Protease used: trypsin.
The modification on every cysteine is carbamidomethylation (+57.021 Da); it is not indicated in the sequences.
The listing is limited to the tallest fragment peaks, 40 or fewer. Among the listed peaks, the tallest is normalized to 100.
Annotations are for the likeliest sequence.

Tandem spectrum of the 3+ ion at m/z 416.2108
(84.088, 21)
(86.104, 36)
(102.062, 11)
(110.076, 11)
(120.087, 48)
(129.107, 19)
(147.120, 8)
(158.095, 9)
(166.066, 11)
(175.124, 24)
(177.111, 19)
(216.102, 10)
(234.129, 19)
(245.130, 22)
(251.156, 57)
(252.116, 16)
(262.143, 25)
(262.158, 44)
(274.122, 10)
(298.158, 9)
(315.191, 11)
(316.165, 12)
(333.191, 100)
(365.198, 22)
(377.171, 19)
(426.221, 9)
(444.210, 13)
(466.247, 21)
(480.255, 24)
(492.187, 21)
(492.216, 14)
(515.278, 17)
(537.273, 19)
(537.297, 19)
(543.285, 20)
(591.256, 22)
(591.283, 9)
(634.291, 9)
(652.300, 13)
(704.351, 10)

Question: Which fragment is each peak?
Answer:
y2+	262.14
y3+	377.17
y4+	492.19
y5+	591.26
y6+	704.35
b4+	444.21
b5+	543.29

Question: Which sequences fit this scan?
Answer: KADEVIVDDDK
P(correct): 99%

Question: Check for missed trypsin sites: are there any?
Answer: The chain stayed uncut after K1, which makes 1.

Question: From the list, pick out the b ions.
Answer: b4 and b5.

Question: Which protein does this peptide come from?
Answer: Peptide methionine sulfoxide reductase MsrA/MsrB (msrAB, O25011, Helicobacter pylori), residues 190 to 200.